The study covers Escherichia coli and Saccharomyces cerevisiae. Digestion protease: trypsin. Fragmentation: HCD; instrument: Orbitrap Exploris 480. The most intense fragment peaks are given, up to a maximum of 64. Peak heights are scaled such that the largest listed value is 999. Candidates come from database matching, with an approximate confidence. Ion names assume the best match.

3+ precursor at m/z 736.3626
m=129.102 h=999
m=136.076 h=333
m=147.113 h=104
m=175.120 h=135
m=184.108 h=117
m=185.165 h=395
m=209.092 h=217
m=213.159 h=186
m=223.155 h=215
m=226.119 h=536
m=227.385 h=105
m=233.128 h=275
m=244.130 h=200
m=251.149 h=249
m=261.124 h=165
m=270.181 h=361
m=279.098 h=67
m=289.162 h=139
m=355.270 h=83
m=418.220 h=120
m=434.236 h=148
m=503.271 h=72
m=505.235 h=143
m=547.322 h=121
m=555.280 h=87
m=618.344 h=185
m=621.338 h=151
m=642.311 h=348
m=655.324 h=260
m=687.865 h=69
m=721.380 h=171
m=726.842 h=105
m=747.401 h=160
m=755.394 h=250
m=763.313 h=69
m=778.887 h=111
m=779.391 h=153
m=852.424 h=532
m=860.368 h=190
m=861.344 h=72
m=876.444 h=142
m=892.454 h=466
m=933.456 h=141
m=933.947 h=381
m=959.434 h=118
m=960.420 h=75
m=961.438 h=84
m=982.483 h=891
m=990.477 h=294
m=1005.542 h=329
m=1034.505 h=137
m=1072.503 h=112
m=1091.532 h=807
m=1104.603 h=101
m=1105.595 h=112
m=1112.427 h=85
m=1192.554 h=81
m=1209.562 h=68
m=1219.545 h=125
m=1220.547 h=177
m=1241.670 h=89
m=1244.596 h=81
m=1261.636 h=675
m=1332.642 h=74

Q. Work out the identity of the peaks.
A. 175.120 [y1 +R], 418.220 [y3 +GW], 555.280 [y4 +H], 642.311 [y5 +S], 755.394 [y6 +I], 892.454 [y7 +H], 1005.542 [y8 +I], 503.271 [y8++], 1104.603 [y9 +V], 1241.670 [y10 +H], 621.338 [y10++], 721.380 [y12++ +AE], 778.887 [y13++ +D], 852.424 [y14++ +F], 933.947 [y15++ +Y], 982.483 [y16++ +P], 655.324 [y16+++], 244.130 [b2 +DK], 726.842 [b12++], 226.119 [b2-H2O], 136.076 [immonium Y], 779.391 [y13++ isotope]

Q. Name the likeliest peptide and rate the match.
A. DKPYFDAEHVIHISHGWR (prob. 99%)